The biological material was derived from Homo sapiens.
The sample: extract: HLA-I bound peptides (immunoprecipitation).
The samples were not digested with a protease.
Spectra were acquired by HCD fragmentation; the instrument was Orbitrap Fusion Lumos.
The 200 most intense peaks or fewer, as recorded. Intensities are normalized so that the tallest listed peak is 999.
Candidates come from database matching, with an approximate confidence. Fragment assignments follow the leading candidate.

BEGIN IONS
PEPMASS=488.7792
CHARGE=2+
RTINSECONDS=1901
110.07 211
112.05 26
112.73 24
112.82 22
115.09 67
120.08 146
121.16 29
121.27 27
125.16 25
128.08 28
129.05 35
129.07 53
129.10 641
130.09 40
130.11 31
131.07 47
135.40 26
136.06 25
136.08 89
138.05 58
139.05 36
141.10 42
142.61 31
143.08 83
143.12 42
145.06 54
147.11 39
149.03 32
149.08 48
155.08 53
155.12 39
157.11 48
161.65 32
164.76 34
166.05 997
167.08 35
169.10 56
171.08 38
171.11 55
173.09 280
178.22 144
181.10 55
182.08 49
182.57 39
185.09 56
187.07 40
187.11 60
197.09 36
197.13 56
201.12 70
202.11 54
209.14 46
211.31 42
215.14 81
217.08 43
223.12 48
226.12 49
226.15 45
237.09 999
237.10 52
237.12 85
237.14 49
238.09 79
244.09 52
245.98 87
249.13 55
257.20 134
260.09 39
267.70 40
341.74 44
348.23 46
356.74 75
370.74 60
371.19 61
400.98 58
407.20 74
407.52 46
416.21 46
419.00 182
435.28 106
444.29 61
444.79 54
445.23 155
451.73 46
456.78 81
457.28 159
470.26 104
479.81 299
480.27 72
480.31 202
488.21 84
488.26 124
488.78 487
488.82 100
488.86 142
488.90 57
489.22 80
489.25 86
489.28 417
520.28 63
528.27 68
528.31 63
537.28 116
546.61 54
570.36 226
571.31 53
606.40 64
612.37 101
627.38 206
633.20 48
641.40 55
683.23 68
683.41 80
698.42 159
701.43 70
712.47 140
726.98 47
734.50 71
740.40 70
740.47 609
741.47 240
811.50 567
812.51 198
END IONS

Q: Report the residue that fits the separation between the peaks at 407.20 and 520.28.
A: Delta = 113.08; match: leucine or isoleucine (L/I) (residue mass 113.08).

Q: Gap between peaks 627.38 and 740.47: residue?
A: Subtraction gives 113.09, which matches the residue mass of leucine or isoleucine (L/I) (113.08).

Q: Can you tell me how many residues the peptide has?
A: Its length is 9 residues.

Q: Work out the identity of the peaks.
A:
  166.05 y1
  173.09 y2-CH4SO
  237.09 y2
  257.20 b2
  370.74 b7²⁺
  371.19 AEIG internal
  407.20 y4
  456.78 parent-CH4SO²⁺
  457.28 b4
  488.78 parent²⁺
  520.28 y5
  570.36 b5
  627.38 b6
  712.47 a7
  740.47 b7
  741.47 b7 M+1
  811.50 b8
  812.51 b8 M+1

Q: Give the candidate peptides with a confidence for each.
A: KKAEIGIAM(ox)
Posterior probability: 0.99
Not ruled out: none

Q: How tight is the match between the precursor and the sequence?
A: Taking 488.7784 as the calculated m/z, the error equals +1.6 ppm.

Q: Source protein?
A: Sarcoplasmic/endoplasmic reticulum calcium ATPase 1 (ATP2A1, O14983), residues 712 to 720; it is shared, with other genes numbering 2.